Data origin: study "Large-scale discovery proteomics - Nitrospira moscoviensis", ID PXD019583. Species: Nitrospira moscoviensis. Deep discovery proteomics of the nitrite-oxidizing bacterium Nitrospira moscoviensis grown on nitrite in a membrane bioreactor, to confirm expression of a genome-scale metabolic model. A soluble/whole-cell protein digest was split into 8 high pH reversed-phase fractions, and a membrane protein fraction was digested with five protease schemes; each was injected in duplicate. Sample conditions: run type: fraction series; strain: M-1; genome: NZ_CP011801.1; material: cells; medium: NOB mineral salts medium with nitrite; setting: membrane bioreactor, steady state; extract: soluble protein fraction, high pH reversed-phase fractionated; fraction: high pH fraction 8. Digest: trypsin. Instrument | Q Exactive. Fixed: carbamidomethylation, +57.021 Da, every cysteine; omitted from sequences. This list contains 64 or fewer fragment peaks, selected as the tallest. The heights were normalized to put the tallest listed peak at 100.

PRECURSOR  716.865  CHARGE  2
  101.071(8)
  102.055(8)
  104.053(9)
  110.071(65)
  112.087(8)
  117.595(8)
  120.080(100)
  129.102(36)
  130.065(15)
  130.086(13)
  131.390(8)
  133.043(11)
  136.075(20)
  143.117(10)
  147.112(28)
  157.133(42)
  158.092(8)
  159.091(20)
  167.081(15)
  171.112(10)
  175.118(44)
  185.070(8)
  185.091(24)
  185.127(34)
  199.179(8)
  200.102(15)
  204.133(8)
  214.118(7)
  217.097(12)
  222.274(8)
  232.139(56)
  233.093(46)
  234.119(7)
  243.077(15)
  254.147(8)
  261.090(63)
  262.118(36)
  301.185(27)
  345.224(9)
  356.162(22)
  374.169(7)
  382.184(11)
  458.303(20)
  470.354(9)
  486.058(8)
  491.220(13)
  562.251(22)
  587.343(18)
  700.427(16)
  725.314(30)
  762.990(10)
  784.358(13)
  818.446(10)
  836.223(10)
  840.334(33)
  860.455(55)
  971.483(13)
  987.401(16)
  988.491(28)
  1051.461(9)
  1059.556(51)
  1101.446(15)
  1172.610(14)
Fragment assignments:
| m/z | ion |
|---|---|
| 175.118 | y1 |
| 345.224 | y3 |
| 458.303 | y4 |
| 587.343 | y5 |
| 700.427 | y6 |
| 860.455 | y7 |
| 1059.556 | y9 |
| 1172.610 | y10 |
| 261.090 | b2 |
| 374.169 | b3 |
| 158.092 | y1-NH3 |
| 971.483 | y8-NH3 |
| 243.077 | b2-H2O |
| 356.162 | b3-H2O |
| 102.055 | a1 |
| 233.093 | a2 |
| 101.071 | imm. Q |
| 104.053 | imm. M |
| 112.087 | imm. R-NH3 |
| 133.043 | imm. C(cam) |
Putative IDs: {"EMIAQCLELGIR": "99%"}
Modified residues: only the fixed ones
Calculated mass: 1431.7214 Da
Explained intensity: 33%
Backbone bonds with an ion: 8 of 11
Taxon: Nitrospira moscoviensis
Residues whose order the peaks leave open: E1-M2, A4-Q5, G10-I11
Likely also present: LAFNFDYASGDGR, charge 2, m/z 716.82; its peaks: b2 185.127, y2 232.139, y6 562.251, y7 725.314, y8 840.334, y9 987.401, y10 1101.446